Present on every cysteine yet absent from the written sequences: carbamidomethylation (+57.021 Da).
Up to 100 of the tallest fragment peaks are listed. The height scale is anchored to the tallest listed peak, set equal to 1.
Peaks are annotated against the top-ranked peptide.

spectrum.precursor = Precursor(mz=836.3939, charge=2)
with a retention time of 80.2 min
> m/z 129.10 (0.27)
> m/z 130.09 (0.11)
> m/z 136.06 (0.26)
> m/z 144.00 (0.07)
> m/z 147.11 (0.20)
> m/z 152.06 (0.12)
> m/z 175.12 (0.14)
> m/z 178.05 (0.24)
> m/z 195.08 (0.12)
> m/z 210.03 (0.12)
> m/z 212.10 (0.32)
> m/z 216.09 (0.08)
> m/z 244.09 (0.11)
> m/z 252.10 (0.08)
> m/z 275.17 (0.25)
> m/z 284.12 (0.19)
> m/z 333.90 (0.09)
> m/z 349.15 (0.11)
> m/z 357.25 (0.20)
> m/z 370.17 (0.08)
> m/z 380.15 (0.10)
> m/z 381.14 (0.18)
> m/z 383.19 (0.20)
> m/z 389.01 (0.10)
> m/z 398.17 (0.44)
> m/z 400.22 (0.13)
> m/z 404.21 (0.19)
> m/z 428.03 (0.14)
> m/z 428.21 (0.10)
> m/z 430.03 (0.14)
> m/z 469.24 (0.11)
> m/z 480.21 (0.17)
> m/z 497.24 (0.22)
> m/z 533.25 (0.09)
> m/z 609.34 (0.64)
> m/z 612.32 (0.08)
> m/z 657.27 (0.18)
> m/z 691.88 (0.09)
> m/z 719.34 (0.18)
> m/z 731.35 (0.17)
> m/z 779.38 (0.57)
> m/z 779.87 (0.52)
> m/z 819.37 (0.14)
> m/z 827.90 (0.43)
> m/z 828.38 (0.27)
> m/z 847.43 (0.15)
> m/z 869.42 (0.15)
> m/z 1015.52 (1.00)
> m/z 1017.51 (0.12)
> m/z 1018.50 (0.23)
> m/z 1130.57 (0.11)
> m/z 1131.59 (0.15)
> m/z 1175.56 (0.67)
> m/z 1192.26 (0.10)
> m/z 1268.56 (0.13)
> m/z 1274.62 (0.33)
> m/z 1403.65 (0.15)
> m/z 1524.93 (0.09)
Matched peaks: y9 1015.52, y10 1175.56, y14(2+) 779.38, b4 398.17, prec-NH3(2+) 827.90, y11 1274.62, b2 212.10, y1-H2O 129.10, y3 275.17, b5 497.24, y1 147.11, internal-PGEV 383.19, y4 404.21, internal-PGE 284.12, b6 657.27, y6 719.34, b4-NH3 381.14, b5-NH3 480.21, y7 847.43, y12 1403.65, b11 1268.56, b2-NH3 195.08, y1-NH3 130.09, a5 469.24, b4-H2O 380.15, y5 533.25, b3-NH3 252.10, a4 370.17
Leading candidate: NPGEVCPAKWEEGAK
Match probability: 99%
Modified residues: only the fixed ones
Monoisotopic mass: 1670.7723 Da
Share of listed intensity explained: 59%
Bond coverage: 12 of 14
Protein: Alkyl hydroperoxide reductase C (ahpC, P0A0B5)
Residues: 163-177
Protein's organism: Staphylococcus aureus
Order not shown by the fragments: P7-A8, G13-A14

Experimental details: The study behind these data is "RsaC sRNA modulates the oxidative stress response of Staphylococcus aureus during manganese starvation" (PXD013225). Sample: Staphylococcus aureus. Recorded for this sample: material: cytoplasmic proteins; method: label-free nanoLC-MS/MS. Proteolysis was carried out with trypsin.